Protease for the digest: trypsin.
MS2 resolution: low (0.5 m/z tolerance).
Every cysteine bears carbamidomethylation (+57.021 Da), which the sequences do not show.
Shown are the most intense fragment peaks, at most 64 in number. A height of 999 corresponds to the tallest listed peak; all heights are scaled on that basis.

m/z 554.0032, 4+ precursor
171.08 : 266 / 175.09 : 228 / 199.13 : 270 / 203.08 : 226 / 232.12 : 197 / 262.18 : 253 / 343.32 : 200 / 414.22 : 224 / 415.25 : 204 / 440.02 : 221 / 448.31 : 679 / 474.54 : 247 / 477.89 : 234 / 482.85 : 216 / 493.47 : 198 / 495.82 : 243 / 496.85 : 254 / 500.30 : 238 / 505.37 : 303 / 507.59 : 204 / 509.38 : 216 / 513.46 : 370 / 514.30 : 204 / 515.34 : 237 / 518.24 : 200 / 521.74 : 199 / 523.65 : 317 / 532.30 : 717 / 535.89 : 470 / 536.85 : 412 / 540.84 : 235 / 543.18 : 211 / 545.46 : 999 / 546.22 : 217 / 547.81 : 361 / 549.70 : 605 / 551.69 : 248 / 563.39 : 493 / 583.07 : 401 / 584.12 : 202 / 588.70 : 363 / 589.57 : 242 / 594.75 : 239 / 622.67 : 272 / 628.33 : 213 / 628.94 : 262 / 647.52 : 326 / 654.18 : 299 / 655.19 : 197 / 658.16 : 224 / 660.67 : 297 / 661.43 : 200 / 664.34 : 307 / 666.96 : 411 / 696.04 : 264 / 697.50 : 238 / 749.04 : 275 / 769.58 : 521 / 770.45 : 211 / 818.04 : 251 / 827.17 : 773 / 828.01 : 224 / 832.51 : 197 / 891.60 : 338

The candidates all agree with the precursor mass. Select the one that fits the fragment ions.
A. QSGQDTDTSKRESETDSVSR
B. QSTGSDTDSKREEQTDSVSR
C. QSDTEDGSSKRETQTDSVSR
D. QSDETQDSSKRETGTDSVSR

Pick C, QSDTEDGSSKRETQTDSVSR. b and y ions matched: 12 for A, 10 for B, 20 for C and 14 for D.

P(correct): 0.99
Ion assignments: 175.09 [y_1]; 262.18 [y_2]; 448.31 [y_4]; 563.39 [y_5]; 664.34 [y_6]; 654.18 [y_11++]; 697.50 [y_12++]; 769.58 [y_14++]; 513.46 [y_14+++]; 827.17 [y_15++]; 891.60 [y_16++]; 666.96 [y_18+++]; 518.24 [b_10++]; 199.13 [b_2-NH3]; 414.22 [b_4-H2O]; 543.18 [b_5-H2O]; 549.70 [precursor-H2O++++]